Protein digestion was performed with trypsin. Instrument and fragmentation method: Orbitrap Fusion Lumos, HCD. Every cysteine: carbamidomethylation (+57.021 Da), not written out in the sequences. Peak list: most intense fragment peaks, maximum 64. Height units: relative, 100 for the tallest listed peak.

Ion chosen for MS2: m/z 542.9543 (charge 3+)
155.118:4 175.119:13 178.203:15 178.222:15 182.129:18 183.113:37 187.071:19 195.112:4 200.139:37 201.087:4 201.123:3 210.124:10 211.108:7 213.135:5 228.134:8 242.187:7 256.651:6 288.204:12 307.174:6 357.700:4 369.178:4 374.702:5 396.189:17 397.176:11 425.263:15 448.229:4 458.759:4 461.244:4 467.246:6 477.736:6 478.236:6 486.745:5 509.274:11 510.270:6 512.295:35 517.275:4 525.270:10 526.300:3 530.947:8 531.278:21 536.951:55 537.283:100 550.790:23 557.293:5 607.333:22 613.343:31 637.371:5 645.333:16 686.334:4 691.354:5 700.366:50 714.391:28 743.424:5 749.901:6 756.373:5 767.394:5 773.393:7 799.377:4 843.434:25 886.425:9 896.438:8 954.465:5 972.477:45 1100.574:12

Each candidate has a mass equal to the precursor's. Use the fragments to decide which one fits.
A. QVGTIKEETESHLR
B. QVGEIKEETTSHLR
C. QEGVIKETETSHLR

B, peptide QVGEIKEETTSHLR. Totals of matched b and y ions: 9 for A, 19 for B and 15 for C.

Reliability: 0.99
Assigned peaks: 175.119 is y1, 288.204 is y2, 425.263 is y3, 213.135 is y3²⁺, 512.295 is y4, 256.651 is y4²⁺, 613.343 is y5, 307.174 is y5²⁺, 714.391 is y6, 357.700 is y6²⁺, 843.434 is y7, 972.477 is y8, 486.745 is y8²⁺, 1100.574 is y9, 550.790 is y9²⁺, 607.333 is y10²⁺, 700.366 is y12²⁺, 467.246 is y12³⁺, 749.901 is y13²⁺, 228.134 is b2, 954.465 is y8-H2O, 477.736 is y8-H2O²⁺, 691.354 is y12-H2O²⁺, 210.124 is b2-H2O, 211.108 is b2-NH3, 396.189 is b4-H2O, 397.176 is b4-NH3, 509.274 is b5-H2O, 637.371 is b6-H2O, 767.394 is b7-NH3, 896.438 is b8-NH3, 448.229 is b8-H2O²⁺, 200.139 is a2, 536.951 is parent-H2O³⁺, 537.283 is parent-NH3³⁺, 187.071 is int. GE, 242.187 is int. IK, 478.236 is y8-H2O²⁺ isotope